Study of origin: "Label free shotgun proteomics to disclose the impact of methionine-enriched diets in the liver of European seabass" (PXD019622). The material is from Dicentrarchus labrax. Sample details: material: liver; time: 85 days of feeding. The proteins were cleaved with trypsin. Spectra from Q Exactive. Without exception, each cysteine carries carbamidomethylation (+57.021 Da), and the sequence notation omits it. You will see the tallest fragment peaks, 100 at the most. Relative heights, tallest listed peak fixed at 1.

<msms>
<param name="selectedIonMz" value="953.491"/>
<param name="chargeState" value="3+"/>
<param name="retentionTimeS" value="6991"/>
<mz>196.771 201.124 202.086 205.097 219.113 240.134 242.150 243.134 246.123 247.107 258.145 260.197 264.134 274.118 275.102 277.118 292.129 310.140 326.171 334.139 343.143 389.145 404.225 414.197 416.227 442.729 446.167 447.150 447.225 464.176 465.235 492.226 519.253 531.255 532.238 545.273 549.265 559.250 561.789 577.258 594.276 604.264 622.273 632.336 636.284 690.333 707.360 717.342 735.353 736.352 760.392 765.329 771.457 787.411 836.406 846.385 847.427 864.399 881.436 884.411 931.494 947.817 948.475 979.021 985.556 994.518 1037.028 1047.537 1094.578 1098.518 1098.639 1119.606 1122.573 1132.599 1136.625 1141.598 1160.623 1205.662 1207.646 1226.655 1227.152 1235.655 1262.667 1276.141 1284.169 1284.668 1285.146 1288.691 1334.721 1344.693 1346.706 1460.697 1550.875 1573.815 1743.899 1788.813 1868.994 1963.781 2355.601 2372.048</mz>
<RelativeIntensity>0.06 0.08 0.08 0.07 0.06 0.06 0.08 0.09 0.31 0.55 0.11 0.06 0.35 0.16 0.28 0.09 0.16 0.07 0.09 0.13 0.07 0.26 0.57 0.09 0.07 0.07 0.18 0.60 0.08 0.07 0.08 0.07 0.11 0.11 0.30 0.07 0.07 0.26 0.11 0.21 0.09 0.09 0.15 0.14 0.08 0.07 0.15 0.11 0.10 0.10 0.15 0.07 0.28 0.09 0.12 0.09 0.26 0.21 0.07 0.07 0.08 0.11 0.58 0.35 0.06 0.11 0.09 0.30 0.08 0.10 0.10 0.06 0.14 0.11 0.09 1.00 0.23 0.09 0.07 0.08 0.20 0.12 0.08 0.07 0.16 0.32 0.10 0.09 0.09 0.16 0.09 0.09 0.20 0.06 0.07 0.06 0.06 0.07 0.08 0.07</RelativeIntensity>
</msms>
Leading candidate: QYN(deam)GIPLDGRPMNIQLVTSQIDTQR, probability 0.90
Mods: deamidation on N3
Share of listed intensity explained: 53%
Bonds covered: 16 of 24
From protein: Aly/REF export factor (A0A8P4JZ39)
Species: Dicentrarchus labrax
Precursor neutral mass: 2857.451 Da
Annotated peaks:
1141.598: y20++
447.150: b4-NH3
948.475: y8
404.225: y3
264.134: a2
979.021: y17++
1284.668: y23++ 13C
1047.537: y9
275.102: b2-NH3
389.145: b3-H2O
847.427: y7
559.250: b5-H2O
1160.623: y10
577.258: b5
1227.152: y22++ 13C
446.167: b4-H2O
1284.169: y23++
274.118: b2-H2O
292.129: b2
760.392: y6
632.336: y5
519.253: y4
947.817: precursor-NH3+++
1132.599: y20-H2O++
1098.518: b10-NH3
1288.691: y11
787.411: b7
326.171: internal PLD
201.124: internal VT
1226.655: y22++
242.150: internal IQ
884.411: b8-H2O
549.265: b10-H2O++
343.143: internal PMN
1743.899: y15
464.176: b4